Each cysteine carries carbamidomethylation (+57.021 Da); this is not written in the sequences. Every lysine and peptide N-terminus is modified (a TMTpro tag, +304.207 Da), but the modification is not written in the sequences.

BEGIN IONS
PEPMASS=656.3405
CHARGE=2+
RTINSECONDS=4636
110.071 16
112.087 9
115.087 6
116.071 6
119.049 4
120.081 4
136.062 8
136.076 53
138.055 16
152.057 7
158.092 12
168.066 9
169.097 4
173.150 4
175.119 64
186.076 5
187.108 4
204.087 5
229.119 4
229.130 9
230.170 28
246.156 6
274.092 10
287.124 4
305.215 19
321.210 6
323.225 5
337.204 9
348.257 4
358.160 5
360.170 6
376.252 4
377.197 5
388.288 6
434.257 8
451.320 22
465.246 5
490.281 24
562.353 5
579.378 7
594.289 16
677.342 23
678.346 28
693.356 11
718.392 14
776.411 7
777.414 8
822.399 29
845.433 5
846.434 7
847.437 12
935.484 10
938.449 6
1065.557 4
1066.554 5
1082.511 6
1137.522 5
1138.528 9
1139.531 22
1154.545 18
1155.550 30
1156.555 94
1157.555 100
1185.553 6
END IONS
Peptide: CEVELMAR
Assignment confidence: 0.99
Modified residues: only the fixed ones
Monoisotopic mass: 1310.6647 Da
Share of listed intensity explained: 28%
Protein match: Kinase D-interacting substrate of 220 kDa (KIDINS220, Q9ULH0)
Residues: 747-754
Taxon: Homo sapiens
Fragment ions: 112.09 [imm(R-NH3)], 158.09 [y1-NH3], 175.12 [y1], 229.13 [y2-NH3], 246.16 [y2], 305.22 [cleaved tag], 358.16 [int. EVE], 360.17 [y3-NH3], 377.20 [y3], 465.25 [b1], 490.28 [y4], 594.29 [b2], 693.36 [b3], 718.39 [y6], 822.40 [b4], 847.44 [y7], 935.48 [b5]

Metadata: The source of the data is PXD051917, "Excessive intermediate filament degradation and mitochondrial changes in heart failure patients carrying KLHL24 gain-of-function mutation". Species: Homo sapiens. enzyme=trypsin. Mass spectrometer: Orbitrap Exploris 480. Fragmentation method: HCD.